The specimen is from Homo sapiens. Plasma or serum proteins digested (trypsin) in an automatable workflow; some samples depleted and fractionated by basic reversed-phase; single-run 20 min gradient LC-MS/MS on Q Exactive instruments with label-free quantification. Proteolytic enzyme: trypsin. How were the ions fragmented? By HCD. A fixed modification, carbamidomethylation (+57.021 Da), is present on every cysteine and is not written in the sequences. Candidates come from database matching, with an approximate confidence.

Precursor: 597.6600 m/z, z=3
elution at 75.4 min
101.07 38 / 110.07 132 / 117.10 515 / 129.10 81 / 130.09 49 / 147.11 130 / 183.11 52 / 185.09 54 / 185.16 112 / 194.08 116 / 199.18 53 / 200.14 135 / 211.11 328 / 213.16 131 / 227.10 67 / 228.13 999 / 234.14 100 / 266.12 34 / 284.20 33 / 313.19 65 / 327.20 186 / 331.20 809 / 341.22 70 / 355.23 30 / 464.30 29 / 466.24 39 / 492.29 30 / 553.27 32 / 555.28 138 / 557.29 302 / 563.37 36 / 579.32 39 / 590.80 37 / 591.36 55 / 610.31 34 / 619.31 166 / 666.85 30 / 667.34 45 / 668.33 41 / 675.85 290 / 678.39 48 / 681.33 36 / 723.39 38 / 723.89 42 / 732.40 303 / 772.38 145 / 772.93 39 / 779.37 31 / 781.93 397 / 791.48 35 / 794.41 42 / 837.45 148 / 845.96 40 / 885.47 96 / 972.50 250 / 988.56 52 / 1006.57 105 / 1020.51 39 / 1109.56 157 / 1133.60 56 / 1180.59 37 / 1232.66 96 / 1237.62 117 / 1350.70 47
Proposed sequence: VQVLLGAHSLSQPEPSK with an M+1 precursor
Certainty: 0.90
Lower-ranked matches: n/a
Mods: none
Formula: C79H132N22O25
Explained intensity: 81%
Bond coverage: 14 of 16
Protein: Complement factor D (CFD, P00746)
Residues whose order the peaks leave open: S11-Q12, P13-E14
Explained peaks:
y1: 147.11
y2: 234.14
y3: 331.20
y5: 557.29
y7: 772.38
y8: 885.47
y9: 972.50
y10: 1109.56
y10 2+: 555.28
y11: 1180.59
y11 2+: 590.80
y12: 1237.62
y12 2+: 619.31
y13: 1350.70
y13 2+: 675.85
y14 2+: 732.40
y15 2+: 781.93
y16 2+: 845.96
b2: 228.13
b3: 327.20
y1-H2O: 129.10
y1-NH3: 130.09
y3-H2O: 313.19
y6-H2O: 667.34
y6-NH3: 668.33
y12-H2O 2+: 610.31
y13-H2O 2+: 666.85
y14-H2O 2+: 723.39
y15-H2O 2+: 772.93
y16-NH3 2+: 837.45
b2-NH3: 211.11
a2: 200.14
PS internal: 185.09
VL-CO internal: 185.16
VL internal: 213.16
PE internal: 227.10
GAH internal: 266.12
LLG internal: 284.20
QVL internal: 341.22
LLGA internal: 355.23
imm. Q: 101.07
imm. H: 110.07
y14-H2O 2+ isotope: 723.89